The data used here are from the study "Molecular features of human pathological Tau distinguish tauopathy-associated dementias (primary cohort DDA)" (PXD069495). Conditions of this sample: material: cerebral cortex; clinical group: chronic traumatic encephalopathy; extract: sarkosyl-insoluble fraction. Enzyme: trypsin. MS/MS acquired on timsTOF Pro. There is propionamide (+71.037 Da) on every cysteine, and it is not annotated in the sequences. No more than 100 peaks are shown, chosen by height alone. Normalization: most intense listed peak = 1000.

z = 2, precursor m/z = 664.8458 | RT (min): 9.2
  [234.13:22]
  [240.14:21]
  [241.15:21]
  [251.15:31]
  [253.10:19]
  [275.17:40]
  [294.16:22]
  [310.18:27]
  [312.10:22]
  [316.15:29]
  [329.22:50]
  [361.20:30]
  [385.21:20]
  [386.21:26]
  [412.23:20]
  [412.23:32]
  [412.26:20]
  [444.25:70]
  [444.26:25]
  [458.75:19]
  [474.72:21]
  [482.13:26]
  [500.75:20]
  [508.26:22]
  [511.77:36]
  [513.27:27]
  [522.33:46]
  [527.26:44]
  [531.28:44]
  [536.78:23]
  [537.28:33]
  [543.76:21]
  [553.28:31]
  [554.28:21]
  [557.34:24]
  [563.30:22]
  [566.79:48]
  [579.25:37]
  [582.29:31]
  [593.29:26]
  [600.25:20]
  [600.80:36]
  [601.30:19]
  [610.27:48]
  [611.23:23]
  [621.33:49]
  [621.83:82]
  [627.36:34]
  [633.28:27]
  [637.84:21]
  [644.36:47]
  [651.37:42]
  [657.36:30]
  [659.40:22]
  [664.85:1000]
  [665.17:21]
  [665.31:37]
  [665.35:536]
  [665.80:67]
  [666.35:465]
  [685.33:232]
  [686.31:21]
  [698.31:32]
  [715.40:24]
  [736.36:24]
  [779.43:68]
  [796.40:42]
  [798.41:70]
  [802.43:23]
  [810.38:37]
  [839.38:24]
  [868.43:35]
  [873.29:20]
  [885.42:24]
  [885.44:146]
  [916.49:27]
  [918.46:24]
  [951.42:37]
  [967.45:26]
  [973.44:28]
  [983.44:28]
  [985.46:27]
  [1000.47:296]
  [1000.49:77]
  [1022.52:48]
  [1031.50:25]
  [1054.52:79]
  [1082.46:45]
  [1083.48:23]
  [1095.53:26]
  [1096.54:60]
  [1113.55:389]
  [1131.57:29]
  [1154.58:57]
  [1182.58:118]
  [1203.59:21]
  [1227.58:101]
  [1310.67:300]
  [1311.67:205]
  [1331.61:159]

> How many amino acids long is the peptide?
It has 12 residues.

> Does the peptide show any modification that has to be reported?
No, nothing to report.

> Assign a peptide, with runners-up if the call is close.
SKLDSLASDHQK
Probability: 0.99

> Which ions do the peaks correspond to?
| m/z | ion |
|---|---|
| 275.17 | y2 |
| 316.15 | int. LDS |
| 329.22 | b3 |
| 412.23 | y3 |
| 444.25 | b4 |
| 500.75 | y9 2+ |
| 513.27 | b5-H2O |
| 527.26 | y4 |
| 531.28 | b5 |
| 621.33 | y11 2+ |
| 644.36 | b6 |
| 664.85 | parent 2+ |
| 665.35 | parent 2+ isotope |
| 685.33 | y6 |
| 715.40 | b7 |
| 798.41 | y7 |
| 802.43 | b8 |
| 868.43 | y8-NH3 |
| 885.44 | y8 |
| 983.44 | y9-NH3 |
| 1000.47 | y9 |
| 1054.52 | b10 |
| 1095.53 | y10-H2O |
| 1096.54 | y10-NH3 |
| 1113.55 | y10 |
| 1154.58 | a11 |
| 1182.58 | b11 |

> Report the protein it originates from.
CAP-Gly domain-containing linker protein 2 (CLIP2, Q9UDT6), residues 615 to 626.

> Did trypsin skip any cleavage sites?
It contains 1, located after K2.

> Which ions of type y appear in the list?
y2, y3, y4, y6, y7, y8, y9, y10 and y11.